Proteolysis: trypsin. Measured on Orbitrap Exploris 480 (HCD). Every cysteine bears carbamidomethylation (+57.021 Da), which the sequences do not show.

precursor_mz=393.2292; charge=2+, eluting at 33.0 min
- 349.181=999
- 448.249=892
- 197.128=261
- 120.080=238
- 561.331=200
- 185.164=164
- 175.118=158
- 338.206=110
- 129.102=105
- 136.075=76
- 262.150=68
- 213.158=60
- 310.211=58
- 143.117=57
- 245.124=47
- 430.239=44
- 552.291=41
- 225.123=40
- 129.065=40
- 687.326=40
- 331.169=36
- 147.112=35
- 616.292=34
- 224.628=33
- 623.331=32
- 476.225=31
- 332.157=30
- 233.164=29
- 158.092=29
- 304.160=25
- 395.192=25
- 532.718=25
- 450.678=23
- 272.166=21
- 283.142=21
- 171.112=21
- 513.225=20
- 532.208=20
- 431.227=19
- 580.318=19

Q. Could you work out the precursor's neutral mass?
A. The neutral mass is 784.444 Da, from (m/z − 1.00728) × 2.

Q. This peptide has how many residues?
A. Peptide length = 7 residues.

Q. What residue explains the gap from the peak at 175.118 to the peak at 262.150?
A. A residue mass of 87.032, that of serine (S), matches the observed gap of 87.032.

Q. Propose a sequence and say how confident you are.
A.
1) [Gln->pyro-Glu]-QIIVSSR 99%

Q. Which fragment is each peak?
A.
y1-NH3 158.092
y1 175.118
internal IV-CO 185.164
a2 197.128
internal IV 213.158
y4++ 224.628
b2 225.123
y2-NH3 245.124
y2 262.150
y5-H2O++ 272.166
a3 310.211
y3-H2O 331.169
y3-NH3 332.157
b3 338.206
y3 349.181
y4-H2O 430.239
y4-NH3 431.227
y4 448.249
y5 561.331

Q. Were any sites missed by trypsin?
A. None.